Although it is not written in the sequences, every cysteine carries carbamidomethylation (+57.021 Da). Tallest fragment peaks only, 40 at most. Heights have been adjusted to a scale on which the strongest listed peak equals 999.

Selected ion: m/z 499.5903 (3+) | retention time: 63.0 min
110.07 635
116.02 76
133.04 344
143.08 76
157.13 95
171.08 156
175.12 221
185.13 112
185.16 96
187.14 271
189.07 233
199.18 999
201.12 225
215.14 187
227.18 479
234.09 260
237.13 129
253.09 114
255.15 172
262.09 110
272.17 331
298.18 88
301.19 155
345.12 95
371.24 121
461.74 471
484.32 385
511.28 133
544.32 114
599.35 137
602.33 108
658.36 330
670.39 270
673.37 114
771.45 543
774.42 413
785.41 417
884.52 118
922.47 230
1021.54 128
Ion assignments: 110.07 imm. H | 133.04 a1 | 175.12 y1 | 187.14 internal-TI-CO | 215.14 internal-TI | 234.09 a2 | 237.13 internal-VH | 253.09 internal-HD | 255.15 y2-NH3 | 262.09 b2 | 272.17 y2 | 345.12 b3-H2O | 371.24 y3 | 461.74 y8++ | 484.32 y4 | 511.28 y9++ | 599.35 y5 | 670.39 y6 | 785.41 y7 | 922.47 y8 | 1021.54 y9
Matches:
1. CTTIVHDADLVPR, probability 0.99
Modifications: only the fixed ones
Formula: C63H105N19O21S
Calculated monoisotopic mass: 1495.7453 Da
Share of listed intensity explained: 53%
Cleavages seen: 10 of 12
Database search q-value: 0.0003
Protein: Fungal lipase-type domain-containing protein (CHLRE_09g390615v5, A0A2K3DE56)
Residues: 323-335
Neutral mass: 1495.749 Da

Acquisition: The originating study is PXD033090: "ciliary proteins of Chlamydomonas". The sample is from Chlamydomonas reinhardtii. Sample conditions: strain: 21gr (CC-1690, mt+); genotype: wild type; material: cilia. Proteolysis: trypsin. Measured on Q Exactive HF (HCD).